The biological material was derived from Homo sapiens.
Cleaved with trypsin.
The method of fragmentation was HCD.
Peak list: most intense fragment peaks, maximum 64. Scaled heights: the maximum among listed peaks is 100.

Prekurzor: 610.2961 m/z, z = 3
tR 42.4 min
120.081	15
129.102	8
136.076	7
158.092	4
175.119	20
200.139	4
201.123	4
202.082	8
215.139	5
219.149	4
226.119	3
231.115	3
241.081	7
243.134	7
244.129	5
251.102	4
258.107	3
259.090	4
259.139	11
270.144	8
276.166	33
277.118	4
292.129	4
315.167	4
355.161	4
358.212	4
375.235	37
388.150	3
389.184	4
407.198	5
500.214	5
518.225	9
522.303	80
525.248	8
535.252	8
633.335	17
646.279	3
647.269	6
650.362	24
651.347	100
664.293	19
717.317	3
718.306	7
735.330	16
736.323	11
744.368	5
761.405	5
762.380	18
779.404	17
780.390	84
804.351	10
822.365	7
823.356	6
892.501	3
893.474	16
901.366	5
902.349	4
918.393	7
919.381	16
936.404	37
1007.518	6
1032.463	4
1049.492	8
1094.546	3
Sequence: KDYQEASNLEQ[Deamidated]FVTR
Confidence: 0.99
Mods: deamidation on Q11
Molecular formula: C79H121N21O29
Calculated mass: 1827.8639 Da
Explained intensity: 84%
Cleavages seen: 12 of 14
Source protein: N-terminal EF-hand calcium-binding protein 1 (NECAB1, Q8N987)
Residues: 119-133
Measured neutral mass: 1827.866 Da
Stretches of unproven order: K1-D2, Y3-Q4
Interpreted peaks:
120.081	15 <imm. F>
129.102	8 <unassigned>
136.076	7 <imm. Y>
158.092	4 <y_1-NH3+>
175.119	20 <y_1+>
200.139	4 <unassigned>
201.123	4 <VT internal>
202.082	8 <SN internal>
215.139	5 <LE-CO internal>
219.149	4 <unassigned>
226.119	3 <b_2-H2O+>
231.115	3 <unassigned>
241.081	7 <EQ[Deamidated]-H2O internal>
243.134	7 <LE internal>
244.129	5 <b_2+>
251.102	4 <unassigned>
258.107	3 <QE internal>
259.090	4 <EQ[Deamidated] internal>
259.139	11 <y_2-NH3+>
270.144	8 <unassigned>
276.166	33 <y_2+>
277.118	4 <Q[Deamidated]F internal>
292.129	4 <YQ internal>
315.167	4 <SNL internal>
355.161	4 <unassigned>
358.212	4 <y_3-NH3+>
375.235	37 <y_3+>
388.150	3 <unassigned>
389.184	4 <b_3-H2O+>
407.198	5 <unassigned>
500.214	5 <unassigned>
518.225	9 <b_4-NH3+>
522.303	80 <y_4+>
525.248	8 <b_9++>
535.252	8 <b_4+>
633.335	17 <y_5-H2O+>
646.279	3 <b_5-H2O+>
647.269	6 <b_5-NH3+>
650.362	24 <unassigned>
651.347	100 <y_5+>
664.293	19 <b_5+>
717.317	3 <b_6-H2O+>
718.306	7 <b_6-NH3+>
735.330	16 <b_6+>
736.323	11 <unassigned>
744.368	5 <unassigned>
761.405	5 <unassigned>
762.380	18 <y_6-H2O+>
779.404	17 <unassigned>
780.390	84 <y_6+>
804.351	10 <b_7-H2O+>
822.365	7 <b_7+>
823.356	6 <unassigned>
892.501	3 <unassigned>
893.474	16 <y_7+>
901.366	5 <unassigned>
902.349	4 <unassigned>
918.393	7 <b_8-H2O+>
919.381	16 <b_8-NH3+>
936.404	37 <b_8+>
1007.518	6 <y_8+>
1032.463	4 <b_9-NH3+>
1049.492	8 <b_9+>
1094.546	3 <y_9+>